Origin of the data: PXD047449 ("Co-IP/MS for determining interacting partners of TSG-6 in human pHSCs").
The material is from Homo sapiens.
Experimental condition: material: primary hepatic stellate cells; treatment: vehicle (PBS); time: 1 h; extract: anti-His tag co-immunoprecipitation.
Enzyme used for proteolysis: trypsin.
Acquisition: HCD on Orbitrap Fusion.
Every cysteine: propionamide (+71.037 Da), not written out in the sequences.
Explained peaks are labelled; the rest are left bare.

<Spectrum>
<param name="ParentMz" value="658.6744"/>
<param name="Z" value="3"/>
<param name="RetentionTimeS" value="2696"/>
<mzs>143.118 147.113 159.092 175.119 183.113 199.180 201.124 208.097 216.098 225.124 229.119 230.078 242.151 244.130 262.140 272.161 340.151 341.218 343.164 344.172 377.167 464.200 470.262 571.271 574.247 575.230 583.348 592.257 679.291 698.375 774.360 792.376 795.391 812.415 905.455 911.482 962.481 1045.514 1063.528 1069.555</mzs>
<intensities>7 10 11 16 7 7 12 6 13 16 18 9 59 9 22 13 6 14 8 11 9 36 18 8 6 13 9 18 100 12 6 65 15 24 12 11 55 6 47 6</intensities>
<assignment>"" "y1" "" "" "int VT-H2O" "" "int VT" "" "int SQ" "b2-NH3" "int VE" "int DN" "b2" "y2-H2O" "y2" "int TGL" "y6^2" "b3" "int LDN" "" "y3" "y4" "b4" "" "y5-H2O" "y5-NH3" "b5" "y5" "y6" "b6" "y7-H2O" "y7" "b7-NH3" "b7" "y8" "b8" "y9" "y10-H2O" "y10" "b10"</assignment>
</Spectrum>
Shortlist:
1. LQVELDNVTGLLSQSDS[Formyl]K - 90%
Formula: C83H140N22O33
Share of listed intensity explained: 91%
Source protein: Myosin-9 (MYH9, P35579)
Order not fixed by the main ion series: L1-Q2